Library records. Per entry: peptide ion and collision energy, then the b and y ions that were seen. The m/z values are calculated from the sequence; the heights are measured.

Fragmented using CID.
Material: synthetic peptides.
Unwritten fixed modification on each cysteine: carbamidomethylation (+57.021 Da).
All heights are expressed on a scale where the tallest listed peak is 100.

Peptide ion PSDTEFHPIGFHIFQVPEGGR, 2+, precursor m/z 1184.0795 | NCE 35
401.167, 0.96 "b4"
418.204, 0.32 "y4"
515.257, 31.98 "y5"
530.209, 2.68 "b5"
541.251, 0.20 "b10++"
570.301, 0.39 "y10++"
614.326, 6.98 "y6"
672.346, 0.55 "y12++"
677.278, 4.01 "b6"
683.315, 0.80 "b12++"
739.857, 0.51 "b13++"
742.384, 4.78 "y7"
813.391, 1.31 "b14++"
814.337, 44.02 "b7"
845.944, 6.22 "y15++"
889.453, 25.59 "y8"
911.389, 5.13 "b8"
975.481, 0.95 "b17++"
984.000, 3.06 "y17++"
1002.537, 12.43 "y9"
1024.473, 10.89 "b9"
1040.002, 3.93 "b18++"
1068.513, 0.47 "b19++"
1081.495, 5.95 "b10"
1092.037, 6.05 "y19++"
1097.024, 0.98 "b20++"
1135.553, 4.45 "y20++"
1139.596, 21.28 "y10"
1228.563, 10.08 "b11"
1286.664, 6.65 "y11"
1343.686, 28.34 "y12"
1365.622, 8.62 "b12"
1456.770, 6.22 "y13"
1478.706, 11.52 "b13"
1553.822, 100.00 "y14"
1625.775, 4.26 "b14"
1690.881, 9.63 "y15"
1753.833, 5.86 "b15"
1837.950, 3.09 "y16"
1852.902, 16.55 "b16"
1949.954, 0.28 "b17"
1966.992, 0.21 "y17"

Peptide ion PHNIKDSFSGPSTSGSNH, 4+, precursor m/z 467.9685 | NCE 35
156.077, 1.85 "y1"
175.085, 0.70 "b3++"
179.079, 0.88 "y3++"
197.452, 0.30 "b5+++"
207.590, 4.85 "y4++"
235.119, 6.02 "b2"
251.106, 32.76 "y5++"
270.120, 3.40 "y2"
295.674, 0.57 "b5++"
301.630, 13.10 "y6++"
349.162, 1.77 "b3"
357.152, 16.42 "y3"
361.845, 1.81 "b10+++"
393.672, 6.76 "y8++"
394.196, 11.13 "b11+++"
414.173, 100.00 "y4"
422.183, 4.36 "y9++"
423.207, 22.80 "b12+++"
462.246, 7.92 "b4"
465.699, 0.32 "y10++"
485.900, 33.23 "b14+++"
501.205, 59.47 "y5"
504.907, 4.25 "b15+++"
507.571, 0.93 "y15+++"
513.754, 3.92 "b9++"
533.918, 6.02 "b16+++"
542.265, 36.33 "b10++"
545.585, 0.48 "y16+++"
571.932, 2.60 "b17+++"
582.749, 2.74 "y12++"
590.791, 4.74 "b11++"
591.271, 4.74 "y17+++"
602.253, 12.87 "y6"
634.307, 35.60 "b12++"
640.263, 0.40 "y13++"
684.831, 61.47 "b13++"
689.285, 4.30 "y7"
704.310, 0.48 "y14++"
705.368, 0.73 "b6"
728.347, 2.84 "b14++"
786.338, 0.28 "y8"
792.400, 0.31 "b7"
800.374, 0.18 "b16++"
843.359, 0.22 "y9"
930.391, 0.27 "y10"

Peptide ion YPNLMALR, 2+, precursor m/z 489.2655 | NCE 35
175.119, 7.42 "y1"
261.123, 15.45 "b2"
288.203, 5.23 "y2"
302.186, 0.76 "y5++"
359.207, 18.18 "y6++"
359.240, 18.18 "y3"
375.166, 5.79 "b3"
407.734, 100.00 "y7++"
490.281, 0.04 "y4"
603.365, 16.97 "y5"
619.291, 3.51 "b5"
690.328, 1.72 "b6"
717.408, 46.24 "y6"
803.412, 2.34 "b7"
814.460, 12.26 "y7"

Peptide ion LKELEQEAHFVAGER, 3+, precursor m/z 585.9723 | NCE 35
175.119, 1.00 "y1"
181.095, 0.62 "y3++"
186.118, 0.06 "b3++"
216.614, 0.12 "y4++"
242.186, 7.21 "b2"
266.148, 0.09 "y5++"
304.162, 0.32 "y2"
339.682, 0.18 "y6++"
361.183, 3.46 "y3"
371.211, 5.95 "b6++"
371.229, 5.95 "b3"
408.212, 4.03 "y7++"
432.220, 9.67 "y4"
435.732, 0.42 "b7++"
443.730, 11.47 "y8++"
471.251, 0.60 "b8++"
484.313, 2.21 "b4"
508.251, 1.25 "y9++"
531.289, 13.53 "y5"
539.780, 10.12 "b9++"
572.281, 7.74 "y10++"
613.314, 9.35 "b10++"
613.356, 9.35 "b5"
636.802, 10.42 "y11++"
662.848, 2.37 "b11++"
678.357, 16.70 "y6"
698.367, 3.07 "b12++"
726.878, 0.86 "b13++"
741.414, 1.38 "b6"
757.865, 100.00 "y13++"
791.399, 3.96 "b14++"
815.416, 5.04 "y7"
821.913, 4.04 "y14++"
870.457, 3.54 "b7"
886.453, 2.63 "y8"
941.494, 2.69 "b8"
1015.496, 1.09 "y9"
1078.553, 0.39 "b9"
1143.554, 0.54 "y10"
1225.621, 0.09 "b10"
1272.597, 0.24 "y11"
1324.690, 0.16 "b11"
1452.748, 0.01 "b13"
1514.723, 0.01 "y13"

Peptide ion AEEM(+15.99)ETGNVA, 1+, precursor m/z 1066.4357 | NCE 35
303.166, 0.01 "y3"
330.130, 0.13 "b3"
360.188, 0.38 "y4"
461.235, 0.82 "y5"
477.165, 0.51 "b4"
590.278, 0.88 "y6"
606.208, 3.10 "b5"
707.255, 3.73 "b6"
737.313, 1.84 "y7"
764.277, 2.79 "b7"
866.356, 2.10 "y8"
878.320, 11.77 "b8"
977.388, 100.00 "b9"
995.399, 0.33 "y9"

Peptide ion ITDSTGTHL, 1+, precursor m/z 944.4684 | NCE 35
269.161, 1.66 "y2"
370.208, 4.67 "y3"
427.230, 13.65 "y4"
518.246, 1.05 "b5"
528.278, 6.32 "y5"
575.267, 0.91 "b6"
615.310, 43.70 "y6"
676.315, 4.28 "b7"
730.337, 17.13 "y7"
813.374, 100.00 "b8"
831.384, 26.66 "y8"

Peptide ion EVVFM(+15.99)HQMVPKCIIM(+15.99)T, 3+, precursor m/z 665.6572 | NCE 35
229.118, 11.95 "b2"
267.101, 23.12 "y2"
328.187, 2.72 "b3"
380.178, 5.24 "b6++"
380.185, 5.24 "y3"
391.201, 1.91 "y6++"
444.208, 1.61 "b7++"
475.255, 3.47 "b4"
489.262, 5.34 "y8++"
493.269, 4.79 "y4"
509.728, 9.74 "b8++"
554.782, 5.37 "y9++"
559.262, 44.95 "b9++"
607.788, 15.41 "b10++"
618.811, 8.03 "y10++"
622.291, 18.65 "b5"
671.836, 1.97 "b11++"
687.341, 2.59 "y11++"
759.349, 28.49 "b6"
760.858, 23.25 "y12++"
781.395, 0.41 "y6"
808.393, 9.59 "b13++"
834.392, 12.40 "y13++"
864.935, 100.00 "b14++"
878.447, 49.90 "y7"
883.927, 44.21 "y14++"
887.408, 3.94 "b7"
933.461, 2.90 "y15++"
938.453, 49.88 "b15++"
977.516, 3.39 "y8"
1018.448, 4.95 "b8"
1108.556, 2.20 "y9"
1117.517, 18.79 "b9"
1214.570, 0.51 "b10"
1236.615, 0.19 "y10"

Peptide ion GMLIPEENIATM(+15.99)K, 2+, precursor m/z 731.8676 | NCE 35
294.148, 0.39 "y2"
302.153, 22.36 "b3"
347.184, 0.01 "y6++"
395.196, 2.01 "y3"
415.237, 18.55 "b4"
466.233, 1.71 "y4"
476.226, 0.08 "y8++"
512.290, 0.43 "b5"
524.753, 11.21 "y9++"
579.317, 0.50 "y5"
581.295, 4.68 "y10++"
637.837, 2.13 "y11++"
641.333, 0.50 "b6"
693.360, 1.51 "y6"
703.357, 0.12 "y12++"
770.375, 0.79 "b7"
822.403, 1.33 "y7"
884.418, 0.30 "b8"
951.445, 1.08 "y8"
997.502, 1.34 "b9"
1048.498, 100.00 "y9"
1068.539, 2.02 "b10"
1161.582, 2.85 "y10"
1169.587, 0.35 "b11"
1274.666, 0.23 "y11"
1316.622, 0.46 "b12"

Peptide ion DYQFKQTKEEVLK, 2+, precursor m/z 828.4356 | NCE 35
260.197, 8.23 "y2"
279.098, 5.94 "b2"
359.265, 4.86 "y3"
373.226, 2.04 "y6++"
407.156, 11.58 "b3"
456.217, 1.87 "b7++"
488.308, 10.00 "y4"
520.264, 0.47 "b8++"
554.225, 10.02 "b4"
617.350, 10.37 "y5"
625.361, 15.36 "y10++"
649.307, 8.70 "b10++"
682.320, 35.96 "b5"
689.390, 8.84 "y11++"
745.445, 7.99 "y6"
755.383, 22.07 "b12++"
770.922, 76.46 "y12++"
810.378, 100.00 "b6"
846.493, 14.92 "y7"
911.426, 6.55 "b7"
974.552, 19.97 "y8"
1039.521, 3.00 "b8"
1102.647, 17.31 "y9"
1168.563, 10.63 "b9"
1249.715, 11.98 "y10"
1297.606, 5.77 "b10"
1377.774, 0.55 "y11"
1396.674, 14.97 "b11"
1509.758, 7.82 "b12"

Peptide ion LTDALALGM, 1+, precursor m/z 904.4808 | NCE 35
320.164, 0.46 "y3"
330.166, 1.06 "b3"
391.201, 1.52 "y4"
401.203, 4.68 "b4"
504.285, 2.83 "y5"
514.287, 10.75 "b5"
575.322, 1.41 "y6"
585.324, 52.93 "b6"
690.349, 1.20 "y7"
698.408, 100.00 "b7"
755.430, 46.53 "b8"
791.397, 8.88 "y8"

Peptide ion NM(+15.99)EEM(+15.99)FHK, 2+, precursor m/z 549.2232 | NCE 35
262.086, 16.21 "b2"
284.172, 4.40 "y2"
354.163, 1.89 "y5++"
391.128, 10.05 "b3"
418.684, 18.13 "y6++"
431.240, 16.92 "y3"
476.170, 15.70 "b7++"
492.202, 100.00 "y7++"
520.171, 32.35 "b4"
578.276, 10.91 "y4"
667.206, 1.93 "b5"
707.318, 40.14 "y5"
814.275, 3.05 "b6"
836.361, 47.41 "y6"
951.333, 40.41 "b7"

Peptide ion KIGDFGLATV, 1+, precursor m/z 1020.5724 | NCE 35
290.171, 0.33 "y3"
299.208, 1.37 "b3"
403.255, 3.31 "y4"
414.235, 20.90 "b4"
460.277, 1.22 "y5"
561.303, 40.26 "b5"
607.345, 14.67 "y6"
618.325, 12.12 "b6"
722.372, 0.99 "y7"
731.409, 68.99 "b7"
779.393, 2.36 "y8"
802.446, 100.00 "b8"
892.477, 9.38 "y9"
903.493, 85.50 "b9"

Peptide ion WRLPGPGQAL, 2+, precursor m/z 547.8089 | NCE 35
203.139, 5.67 "y2"
331.198, 0.85 "y3"
343.188, 13.46 "b2"
354.203, 1.20 "b6++"
382.714, 1.02 "b7++"
388.219, 0.66 "y4"
446.743, 20.86 "b8++"
454.769, 1.93 "y9++"
456.272, 37.82 "b3"
482.262, 100.00 "b9++"
485.272, 9.50 "y5"
542.293, 0.56 "y6"
553.325, 1.45 "b4"
610.346, 10.59 "b5"
639.346, 40.19 "y7"
707.399, 1.25 "b6"
752.430, 16.88 "y8"
764.420, 3.75 "b7"
892.479, 15.71 "b8"
908.531, 1.26 "y9"
963.516, 4.28 "b9"